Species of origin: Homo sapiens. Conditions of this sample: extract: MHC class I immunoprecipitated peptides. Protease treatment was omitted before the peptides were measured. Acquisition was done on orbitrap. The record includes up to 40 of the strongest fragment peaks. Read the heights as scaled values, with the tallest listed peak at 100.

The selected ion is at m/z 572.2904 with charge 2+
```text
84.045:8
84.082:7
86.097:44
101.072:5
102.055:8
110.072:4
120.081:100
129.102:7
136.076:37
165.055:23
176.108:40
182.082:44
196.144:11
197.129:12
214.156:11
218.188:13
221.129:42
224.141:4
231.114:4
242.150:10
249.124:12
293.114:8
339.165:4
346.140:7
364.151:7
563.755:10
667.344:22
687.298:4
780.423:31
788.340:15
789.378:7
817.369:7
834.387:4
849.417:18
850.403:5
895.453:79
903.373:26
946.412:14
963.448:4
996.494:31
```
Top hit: FTDLTRDIY (0.99)
Modifications: none
Formula: C52H78N12O17
Calculated monoisotopic mass: 1142.5608 Da
Error: +4.8 ppm
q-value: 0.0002
Protein: Ras-related protein Rab-39B (RAB39B, Q96DA2)
Position in protein: 164-172
Precursor neutral mass: 1142.566 Da
Order not fixed by the main ion series: T5-D7
Peak labels: y1 = 182.082, y5 = 667.344, y6 = 780.423, y7 = 895.453, y8 = 996.494, b2 = 249.124, b3 = 364.151, b7 = 849.417, b2-H2O = 231.114, b3-H2O = 346.140, a2 = 221.129, imm L/I = 86.097, imm F = 120.081, imm Y = 136.076